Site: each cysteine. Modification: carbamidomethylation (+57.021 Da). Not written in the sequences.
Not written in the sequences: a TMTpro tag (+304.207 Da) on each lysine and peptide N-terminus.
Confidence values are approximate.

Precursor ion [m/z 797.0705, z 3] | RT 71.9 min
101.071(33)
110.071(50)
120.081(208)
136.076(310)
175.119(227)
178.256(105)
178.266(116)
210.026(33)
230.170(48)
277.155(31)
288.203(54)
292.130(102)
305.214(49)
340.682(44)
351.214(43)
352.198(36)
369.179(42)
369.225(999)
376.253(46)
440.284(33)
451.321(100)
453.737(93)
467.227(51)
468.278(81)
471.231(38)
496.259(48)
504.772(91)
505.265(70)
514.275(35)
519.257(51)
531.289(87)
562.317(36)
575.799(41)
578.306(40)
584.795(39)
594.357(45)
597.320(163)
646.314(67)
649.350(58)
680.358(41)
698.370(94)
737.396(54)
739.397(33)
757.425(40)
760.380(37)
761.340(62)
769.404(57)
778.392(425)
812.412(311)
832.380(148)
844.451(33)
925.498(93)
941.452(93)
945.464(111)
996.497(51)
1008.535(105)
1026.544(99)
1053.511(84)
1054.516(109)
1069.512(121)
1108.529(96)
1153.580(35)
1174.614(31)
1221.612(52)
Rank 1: AEGSEYQVLYIADDNEIR, probability 99%
Formula: C98[13C]7H162N24[15N]2O37
Calculated mass: 2388.1770 Da
Intensity explained: 34%
Backbone bonds with an ion: 15 of 17
From protein: Prolow-density lipoprotein receptor-related protein 1 (Lrp1, Q91ZX7)
Protein positions: 3863-3880
Interpreted peaks:
175.119 y1
288.203 y2
531.289 y4
646.314 y5
761.340 y6
832.380 y7
945.464 y8
1108.529 y9
1221.612 y10
376.253 b1
562.317 b3
649.350 b4
778.392 b5
941.452 b6
1069.512 b7
760.380 b5-18
101.071 imm(Q)
136.076 imm(Y)
305.214 intact tag

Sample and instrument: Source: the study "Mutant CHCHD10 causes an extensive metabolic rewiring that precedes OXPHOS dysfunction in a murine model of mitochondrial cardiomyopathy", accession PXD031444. The sample was taken from Mus musculus. The digesting enzyme was trypsin. Acquisition: HCD on Orbitrap Fusion Lumos.